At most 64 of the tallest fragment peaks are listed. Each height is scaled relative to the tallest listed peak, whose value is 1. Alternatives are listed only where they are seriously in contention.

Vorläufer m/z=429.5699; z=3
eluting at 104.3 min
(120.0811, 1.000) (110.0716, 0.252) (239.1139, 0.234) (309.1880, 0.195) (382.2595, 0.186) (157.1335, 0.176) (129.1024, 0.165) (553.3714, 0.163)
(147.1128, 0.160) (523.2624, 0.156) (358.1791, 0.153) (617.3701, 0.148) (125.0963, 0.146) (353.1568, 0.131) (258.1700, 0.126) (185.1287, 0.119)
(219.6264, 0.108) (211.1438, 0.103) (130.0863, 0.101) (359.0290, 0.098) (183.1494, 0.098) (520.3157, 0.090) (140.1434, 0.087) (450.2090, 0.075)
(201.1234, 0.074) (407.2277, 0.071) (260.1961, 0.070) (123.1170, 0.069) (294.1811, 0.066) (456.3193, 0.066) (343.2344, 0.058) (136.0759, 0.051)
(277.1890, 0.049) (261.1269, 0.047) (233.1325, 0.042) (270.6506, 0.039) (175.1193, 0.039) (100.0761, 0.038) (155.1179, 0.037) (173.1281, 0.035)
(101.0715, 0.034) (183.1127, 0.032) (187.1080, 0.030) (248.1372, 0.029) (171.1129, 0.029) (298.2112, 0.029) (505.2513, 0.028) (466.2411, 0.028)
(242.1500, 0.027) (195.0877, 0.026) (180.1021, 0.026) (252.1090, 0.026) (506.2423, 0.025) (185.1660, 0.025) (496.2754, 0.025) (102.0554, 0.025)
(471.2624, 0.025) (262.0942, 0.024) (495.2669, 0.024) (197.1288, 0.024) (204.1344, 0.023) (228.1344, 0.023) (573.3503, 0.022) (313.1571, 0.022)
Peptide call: THNIGFPLM(+15.99)IK
Match probability: 99%
PTMs: oxidation on M9 | Chemical formula: C59H95N15O15S | Calculated monoisotopic mass: 1285.6853 Da | Error: +2.0 ppm | Share of listed intensity explained: 65% | Cleavages seen: 9 of 10 | Taxon: Caenorhabditis elegans | Observed mass: 1285.688 Da | Order not fixed by the main ion series: T1-H2
Ions assigned: 110.0716 -> imm(H) | 120.0811 -> imm(F) | 129.1024 -> y1-H2O | 130.0863 -> y1-NH3 | 147.1128 -> y1 | 171.1129 -> int. IG | 183.1494 -> int. PL-CO | 211.1438 -> int. PL | 228.1344 -> int. NI | 233.1325 -> int. LM(+15.99)-CO | 239.1139 -> b2 | 252.1090 -> int. HN | 260.1961 -> y2 | 261.1269 -> int. LM(+15.99) | 277.1890 -> y5-CH4SO^2 | 309.1880 -> y5^2 | 343.2344 -> y3-CH4SO | 353.1568 -> b3 | 358.1791 -> int. PLM(+15.99) | 407.2277 -> y3 | 456.3193 -> y4-CH4SO | 466.2411 -> b4 | 471.2624 -> int. PLM(+15.99)I | 495.2669 -> a5 | 505.2513 -> b5-H2O | 520.3157 -> y4 | 523.2624 -> b5 | 553.3714 -> y5-CH4SO | 617.3701 -> y5

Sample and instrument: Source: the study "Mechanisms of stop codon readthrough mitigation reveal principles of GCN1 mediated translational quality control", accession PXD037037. Species listed for the study: Caenorhabditis elegans and Homo sapiens. For digestion, trypsin was used. Instrument: Q Exactive HF; fragmentation: HCD.